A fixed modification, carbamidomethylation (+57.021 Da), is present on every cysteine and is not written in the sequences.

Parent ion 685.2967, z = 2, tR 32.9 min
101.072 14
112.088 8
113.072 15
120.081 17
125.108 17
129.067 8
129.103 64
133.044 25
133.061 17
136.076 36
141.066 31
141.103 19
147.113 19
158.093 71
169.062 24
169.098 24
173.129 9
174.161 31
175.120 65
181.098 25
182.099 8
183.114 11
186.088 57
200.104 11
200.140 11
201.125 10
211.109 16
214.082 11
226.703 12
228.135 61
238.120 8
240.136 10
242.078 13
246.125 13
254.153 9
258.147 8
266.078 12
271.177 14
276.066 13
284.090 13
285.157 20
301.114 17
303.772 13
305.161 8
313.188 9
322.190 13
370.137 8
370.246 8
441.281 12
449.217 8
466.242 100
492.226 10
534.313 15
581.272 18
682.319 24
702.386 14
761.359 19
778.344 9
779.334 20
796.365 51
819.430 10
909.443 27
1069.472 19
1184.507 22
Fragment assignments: 466.242 = y_4, 158.093 = a_2, 175.120 = y_1, 228.135 = int. LN, 186.088 = b_2, 796.365 = y_7, 909.443 = y_8, 133.044 = imm(C(cam)), 169.062 = b_2-17, 682.319 = y_6, 1184.507 = y_10, 779.334 = y_7-17, 1069.472 = y_9, 581.272 = y_5, 301.114 = b_3, 120.081 = imm(F), 322.190 = y_2, 276.066 = int. DC, 284.090 = b_3-17, 200.140 = int. LN-28, 778.344 = y_7-18, 449.217 = y_4-17, 112.088 = imm(R-17), 305.161 = y_2-17
Assignment: NADCLNTDGSFR, very strong, 99%
Mods: only the fixed ones; Chemical formula: C54H84N18O22S; Monoisotopic mass: 1368.5728 Da; Matched intensity: 52%; Bond coverage: 9 of 11; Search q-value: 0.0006; Taxon: Drosophila melanogaster; Order not fixed by the main ion series: N1-A2, G9-S10

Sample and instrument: Sample from Drosophila melanogaster. Experimental condition: extract: affinity pull-down. The enzyme used for digestion was trypsin. Recorded with HCD fragmentation (instrument: Q Exactive).